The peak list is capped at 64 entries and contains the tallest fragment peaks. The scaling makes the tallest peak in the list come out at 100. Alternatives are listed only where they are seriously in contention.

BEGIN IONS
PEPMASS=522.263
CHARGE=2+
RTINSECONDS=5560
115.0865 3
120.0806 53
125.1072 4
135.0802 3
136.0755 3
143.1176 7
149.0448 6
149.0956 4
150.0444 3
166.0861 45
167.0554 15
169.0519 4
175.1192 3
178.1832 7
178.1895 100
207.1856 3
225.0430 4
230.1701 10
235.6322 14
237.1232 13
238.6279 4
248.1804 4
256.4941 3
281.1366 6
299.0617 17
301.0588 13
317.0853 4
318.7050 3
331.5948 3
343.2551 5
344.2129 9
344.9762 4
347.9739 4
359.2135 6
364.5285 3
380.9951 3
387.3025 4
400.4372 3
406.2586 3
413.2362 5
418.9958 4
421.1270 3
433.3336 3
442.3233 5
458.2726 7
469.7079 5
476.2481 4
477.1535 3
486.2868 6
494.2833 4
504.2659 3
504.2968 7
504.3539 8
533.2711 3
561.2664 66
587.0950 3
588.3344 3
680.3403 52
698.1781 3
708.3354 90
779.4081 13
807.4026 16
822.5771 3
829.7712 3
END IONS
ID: (tmt)-NC(cam)GFVAF
Confidence: 90%
Calculated monoisotopic mass: 1042.5109 Da
Explained intensity: 51%
Backbone bonds with an ion: 5 of 6
Source protein: U2 snRNP-associated SURP motif-containing protein (U2SURP, O15042)
Species: Homo sapiens
Order not fixed by the main ion series: C2-G3
Assigned peaks: 120.0806: immonium F; 166.0861: y1; 230.1701: intact tag; 237.1232: y2; 344.2129: b1; 476.2481: a2; 533.2711: a3; 561.2664: b3; 680.3403: a4; 708.3354: b4; 779.4081: a5; 807.4026: b5

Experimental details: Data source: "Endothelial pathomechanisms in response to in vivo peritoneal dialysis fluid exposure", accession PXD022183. The sample derives from Homo sapiens. Digestion of the proteins employed trypsin. Mass spectrometer Q Exactive, fragmentation HCD.